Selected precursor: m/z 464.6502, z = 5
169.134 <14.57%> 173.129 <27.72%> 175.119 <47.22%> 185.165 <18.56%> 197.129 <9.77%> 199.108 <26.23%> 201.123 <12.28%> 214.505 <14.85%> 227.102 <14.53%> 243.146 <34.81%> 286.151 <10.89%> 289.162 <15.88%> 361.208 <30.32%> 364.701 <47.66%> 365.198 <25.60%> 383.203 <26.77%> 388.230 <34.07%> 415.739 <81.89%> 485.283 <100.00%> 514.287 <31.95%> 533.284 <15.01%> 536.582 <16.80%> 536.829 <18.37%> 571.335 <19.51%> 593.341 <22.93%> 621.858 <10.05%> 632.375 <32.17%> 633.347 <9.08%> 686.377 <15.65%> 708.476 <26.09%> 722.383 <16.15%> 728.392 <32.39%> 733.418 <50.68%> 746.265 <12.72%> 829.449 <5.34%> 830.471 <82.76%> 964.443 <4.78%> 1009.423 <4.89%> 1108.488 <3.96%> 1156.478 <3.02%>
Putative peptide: ERPPIEPEETPPRPSLYRR
Conf.: fairly confident, 90%
Other possibilities: -
Calculated mass: 2318.2131 Da; Precursor mass error: +0.6 ppm; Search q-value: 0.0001; From protein: Acylglycerol kinase, mitochondrial (Agk, Q9ESW4); Protein's organism: Mus musculus; Observed mass: 2318.215 Da; Stretches of unproven order: E1-R2, P4-I5, P7-E8, P11-R18
Peak annotations: y1 = 175.119; b2 = 286.151; b3-H2O = 365.198; b3 = 383.203; y13³⁺ = 533.284; y9²⁺ = 571.335; b5 = 593.341; y10²⁺ = 621.858; y11²⁺ = 686.377; b6 = 722.383

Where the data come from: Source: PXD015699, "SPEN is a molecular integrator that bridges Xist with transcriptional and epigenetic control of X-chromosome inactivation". The sample is from Mus musculus. Experimental condition: material: nuclear extract; extract: GFP-trap immunoprecipitate. The protease here was trypsin. Instrument and fragmentation method: Q Exactive HF-X, HCD.